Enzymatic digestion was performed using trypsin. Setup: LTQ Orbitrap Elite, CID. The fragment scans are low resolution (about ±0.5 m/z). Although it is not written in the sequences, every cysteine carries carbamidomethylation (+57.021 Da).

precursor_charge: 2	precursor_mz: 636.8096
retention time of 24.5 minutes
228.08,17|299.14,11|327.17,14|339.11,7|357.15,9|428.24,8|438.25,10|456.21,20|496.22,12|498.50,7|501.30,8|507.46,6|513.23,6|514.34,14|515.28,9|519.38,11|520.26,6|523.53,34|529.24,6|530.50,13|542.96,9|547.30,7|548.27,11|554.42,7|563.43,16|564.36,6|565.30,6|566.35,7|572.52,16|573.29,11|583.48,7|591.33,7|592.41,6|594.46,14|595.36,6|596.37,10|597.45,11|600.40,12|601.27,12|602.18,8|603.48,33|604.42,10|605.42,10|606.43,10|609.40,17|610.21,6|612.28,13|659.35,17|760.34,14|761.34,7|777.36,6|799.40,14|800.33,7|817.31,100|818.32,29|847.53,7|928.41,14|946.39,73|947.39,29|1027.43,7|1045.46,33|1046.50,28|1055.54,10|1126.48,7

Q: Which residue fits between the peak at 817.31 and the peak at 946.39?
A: The observed gap, 129.08, agrees with the residue mass of glutamate (E), 129.04.

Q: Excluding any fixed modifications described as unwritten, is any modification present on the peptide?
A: No.

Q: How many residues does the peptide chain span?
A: Its length is 12 residues.

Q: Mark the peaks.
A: {"496.22": "y(4)", "659.35": "y(5)", "760.34": "y(6)", "817.31": "y(7)", "946.39": "y(8)", "1045.46": "y(9)", "523.53": "y(9)(2+)", "601.27": "y(11)(2+)", "228.08": "b(3)", "327.17": "b(4)", "456.21": "b(5)", "513.23": "b(6)", "777.36": "b(8)", "1055.54": "b(10)", "928.41": "y(8)-H2O", "438.25": "b(5)-H2O", "596.37": "b(7)-H2O", "299.14": "a(4)", "428.24": "a(5)", "761.34": "y(6) 13C", "818.32": "y(7) 13C", "947.39": "y(8) 13C", "1046.50": "y(9) 13C"}

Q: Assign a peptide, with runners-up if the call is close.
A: AGVVEGTYYDAK (very strong)

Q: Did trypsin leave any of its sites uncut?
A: Missed sites: 0.